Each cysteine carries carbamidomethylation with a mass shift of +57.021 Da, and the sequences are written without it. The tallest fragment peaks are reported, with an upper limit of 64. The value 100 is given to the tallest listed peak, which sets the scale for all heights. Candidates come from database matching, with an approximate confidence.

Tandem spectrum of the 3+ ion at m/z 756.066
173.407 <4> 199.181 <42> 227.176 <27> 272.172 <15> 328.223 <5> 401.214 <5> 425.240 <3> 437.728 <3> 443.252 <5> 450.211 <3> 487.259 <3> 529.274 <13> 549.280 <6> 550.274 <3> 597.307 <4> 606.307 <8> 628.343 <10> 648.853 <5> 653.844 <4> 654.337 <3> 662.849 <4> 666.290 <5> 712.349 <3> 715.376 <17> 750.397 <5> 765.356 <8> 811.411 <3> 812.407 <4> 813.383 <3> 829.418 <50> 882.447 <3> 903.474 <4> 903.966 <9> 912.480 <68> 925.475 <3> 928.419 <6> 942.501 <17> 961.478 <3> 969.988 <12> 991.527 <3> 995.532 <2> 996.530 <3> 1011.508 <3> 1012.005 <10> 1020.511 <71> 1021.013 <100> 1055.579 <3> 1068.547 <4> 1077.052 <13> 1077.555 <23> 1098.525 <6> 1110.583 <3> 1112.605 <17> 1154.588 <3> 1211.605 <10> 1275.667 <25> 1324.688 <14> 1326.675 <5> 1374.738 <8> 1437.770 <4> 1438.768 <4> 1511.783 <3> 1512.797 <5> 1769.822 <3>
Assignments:
m/z 272.172: y2
m/z 401.214: y3
m/z 529.274: y4
m/z 628.343: y5
m/z 715.376: y6
m/z 829.418: y7
m/z 942.501: y8
m/z 1055.579: y9
m/z 1112.605: y10
m/z 1275.667: y11
m/z 1374.738: y12
m/z 1511.783: y13
m/z 912.480: y16 2+
m/z 969.988: y17 2+
m/z 1020.511: y18 2+
m/z 1077.052: y19 2+
m/z 227.176: b2
m/z 328.223: b3
m/z 443.252: b4
m/z 991.527: b9
m/z 1154.588: b10
m/z 1211.605: b11
m/z 606.307: b11 2+
m/z 1324.688: b12
m/z 662.849: b12 2+
m/z 1437.770: b13
m/z 811.411: y7-H2O
m/z 925.475: y8-NH3
m/z 903.474: y16-H2O 2+
m/z 903.966: y16-NH3 2+
m/z 961.478: y17-NH3 2+
m/z 1011.508: y18-H2O 2+
m/z 1012.005: y18-NH3 2+
m/z 1068.547: y19-NH3 2+
m/z 425.240: b4-H2O
m/z 437.728: b8-H2O 2+
m/z 487.259: b9-H2O 2+
m/z 597.307: b11-H2O 2+
m/z 653.844: b12-H2O 2+
m/z 654.337: b12-NH3 2+
m/z 199.181: a2
m/z 750.397: precursor-NH3 3+
m/z 450.211: internal PSQH
m/z 549.280: internal PSQHV
m/z 1021.013: y18 2+ iso1
m/z 1077.555: y19 2+ iso1
m/z 1438.768: b13 iso1
m/z 1512.797: y13 iso1
Rank 1: ILTN[Deamidated]PSQHVYGLINSVQEPR [0.99]
Monoisotopic mass: 2265.1753 Da
Share of listed intensity explained: 92%
Neutral mass: 2265.176 Da
Order taken from the database: P5-Q7, P19-R20

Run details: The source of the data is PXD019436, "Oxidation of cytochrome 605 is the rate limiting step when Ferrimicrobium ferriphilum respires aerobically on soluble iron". The sample was taken from Ferrimicrobium acidiphilum DSM 19497. Recorded for this sample: strain: DSM 19497; material: cells. Enzymatic digestion was performed using trypsin. Acquired on Orbitrap Fusion with HCD.